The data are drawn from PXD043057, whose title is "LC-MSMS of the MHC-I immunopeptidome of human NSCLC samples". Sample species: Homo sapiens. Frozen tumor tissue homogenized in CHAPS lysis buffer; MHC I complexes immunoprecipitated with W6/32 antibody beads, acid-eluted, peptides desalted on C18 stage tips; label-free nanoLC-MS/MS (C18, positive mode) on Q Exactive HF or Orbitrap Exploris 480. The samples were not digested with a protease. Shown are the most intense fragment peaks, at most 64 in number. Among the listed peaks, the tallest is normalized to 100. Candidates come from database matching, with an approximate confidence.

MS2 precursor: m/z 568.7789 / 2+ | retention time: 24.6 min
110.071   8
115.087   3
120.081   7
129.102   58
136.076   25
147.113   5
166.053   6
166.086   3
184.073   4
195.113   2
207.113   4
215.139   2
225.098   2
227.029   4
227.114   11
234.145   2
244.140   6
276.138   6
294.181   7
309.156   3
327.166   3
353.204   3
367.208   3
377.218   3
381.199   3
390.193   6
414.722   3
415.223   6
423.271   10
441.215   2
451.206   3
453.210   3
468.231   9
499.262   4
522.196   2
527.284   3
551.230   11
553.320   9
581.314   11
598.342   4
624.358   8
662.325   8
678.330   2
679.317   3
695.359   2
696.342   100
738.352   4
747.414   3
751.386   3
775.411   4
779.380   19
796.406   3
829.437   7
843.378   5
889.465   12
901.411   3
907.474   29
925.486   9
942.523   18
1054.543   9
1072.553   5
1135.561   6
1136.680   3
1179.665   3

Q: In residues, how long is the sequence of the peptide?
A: The peptide is 9 residues long.

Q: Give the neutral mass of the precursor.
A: With 1.00728 as the proton mass, (m/z − 1.00728) × 2 = 1135.543 Da.

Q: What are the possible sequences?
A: SRHSLDM(+15.99)KF
Confidence: confident, 99%
Also possible: none close

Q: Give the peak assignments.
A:
H immonium 110.071
F immonium 120.081
y1 166.086
b2-NH3 227.114
b2 244.140
y2 294.181
a3 353.204
y3-CH4SO 377.218
b3 381.199
y3 441.215
b4-NH3 451.206
internal-HSLD 453.210
b4 468.231
a5 553.320
b5 581.314
b6-H2O 678.330
b6-NH3 679.317
b6 696.342
y6-H2O 738.352
b7-CH4SO 779.380
b7 843.378
b8-CH4SO 907.474

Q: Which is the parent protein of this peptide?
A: Hypoxia-inducible factor 1-alpha (HIF1A, Q16665), residues 244 to 252 (other genes whose proteins hold it: 1).

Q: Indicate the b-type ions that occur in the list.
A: b2, b3, b4, b5, b6 and b7.

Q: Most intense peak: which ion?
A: The ion observed at m/z 696.342 is b6. It represents the first 6 residues (SRHSLD), charge 1+.